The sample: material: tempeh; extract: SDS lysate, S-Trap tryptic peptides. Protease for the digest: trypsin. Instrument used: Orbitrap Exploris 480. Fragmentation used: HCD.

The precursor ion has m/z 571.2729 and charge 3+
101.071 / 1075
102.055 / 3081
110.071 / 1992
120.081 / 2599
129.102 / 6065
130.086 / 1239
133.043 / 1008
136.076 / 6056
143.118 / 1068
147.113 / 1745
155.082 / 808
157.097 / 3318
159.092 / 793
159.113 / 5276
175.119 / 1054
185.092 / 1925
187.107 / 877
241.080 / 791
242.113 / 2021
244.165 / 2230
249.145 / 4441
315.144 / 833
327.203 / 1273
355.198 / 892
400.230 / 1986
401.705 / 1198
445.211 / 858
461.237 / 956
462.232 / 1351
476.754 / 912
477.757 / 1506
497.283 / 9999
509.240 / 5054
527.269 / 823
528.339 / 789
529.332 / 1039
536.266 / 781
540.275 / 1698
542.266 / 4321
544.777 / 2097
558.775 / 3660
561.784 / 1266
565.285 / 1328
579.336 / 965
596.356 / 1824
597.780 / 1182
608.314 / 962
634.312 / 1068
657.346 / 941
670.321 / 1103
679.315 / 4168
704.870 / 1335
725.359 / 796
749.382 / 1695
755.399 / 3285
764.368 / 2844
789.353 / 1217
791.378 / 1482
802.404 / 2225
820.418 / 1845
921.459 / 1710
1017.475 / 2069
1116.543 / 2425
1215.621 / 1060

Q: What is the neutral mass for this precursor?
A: By the relation M = (m/z − 1.00728) × 3, M is 1710.797 Da.

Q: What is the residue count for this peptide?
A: 17 amino acid residues.

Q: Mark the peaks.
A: 147.113 [y1]; 749.382 [y7]; 820.418 [y8]; 921.459 [y9]; 461.237 [y9(2+)]; 540.275 [y11(2+)]; 597.780 [y12(2+)]; 679.315 [y13(2+)]; 764.368 [y15(2+)]; 542.266 [y16(3+)]; 185.092 [b2]; 242.113 [b3]; 355.198 [b4]; 129.102 [y1-18]; 130.086 [y1-17]; 802.404 [y8-18]; 401.705 [y8-18(2+)]; 157.097 [a2]; 327.203 [a4]; 136.076 [Imm-Y]

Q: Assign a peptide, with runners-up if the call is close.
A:
- SPGIYN[Deamidated]SATADNKTGSK	98%